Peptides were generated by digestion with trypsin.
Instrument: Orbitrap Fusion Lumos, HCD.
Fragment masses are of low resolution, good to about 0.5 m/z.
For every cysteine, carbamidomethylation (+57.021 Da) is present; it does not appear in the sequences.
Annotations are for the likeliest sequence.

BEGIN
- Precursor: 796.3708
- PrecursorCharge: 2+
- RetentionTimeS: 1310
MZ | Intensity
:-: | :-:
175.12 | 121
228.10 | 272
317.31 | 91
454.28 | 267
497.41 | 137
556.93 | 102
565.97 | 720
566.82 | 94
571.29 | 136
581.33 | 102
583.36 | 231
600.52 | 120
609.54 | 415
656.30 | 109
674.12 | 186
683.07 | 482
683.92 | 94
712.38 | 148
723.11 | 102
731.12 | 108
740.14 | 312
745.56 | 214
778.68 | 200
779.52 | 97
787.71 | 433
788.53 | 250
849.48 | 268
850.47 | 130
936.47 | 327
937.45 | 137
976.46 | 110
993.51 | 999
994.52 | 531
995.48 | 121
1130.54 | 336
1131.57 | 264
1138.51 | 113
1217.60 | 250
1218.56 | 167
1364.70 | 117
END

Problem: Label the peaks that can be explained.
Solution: y1 +R = 175.12; y3 +AA = 317.31; y4 +H = 454.28; y5 +E = 583.36; y6 +E = 712.38; y7 +H = 849.48; y8 +S = 936.47; y9 +G = 993.51; y9^2 = 497.41; y10 +H = 1130.54; y10^2 = 565.97; y11 +S = 1217.60; y11^2 = 609.54; y12 +F = 1364.70; y12^2 = 683.07; y13^2 +N = 740.14; b2 +LN = 228.10; b6 = 656.30; b10 = 1138.51; y9-NH3 = 976.46; y10-H2O^2 = 556.93; y11-H2O^2 = 600.52; b5-H2O = 581.33; a5 = 571.29; b12^2 or y12-H2O^2 = 674.12; p-H2O^2 = 787.71; y7 iso1 = 850.47; y8 iso1 = 937.45; y9 iso1 = 994.52; y10 iso1 = 1131.57; y11 iso1 = 1218.56

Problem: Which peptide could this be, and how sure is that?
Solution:
1. LNFSHGSHEEHAAR (high, 99%)

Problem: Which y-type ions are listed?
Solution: y1, y3, y4, y5, y6, y7, y8, y9, y10, y11, y12 and y13.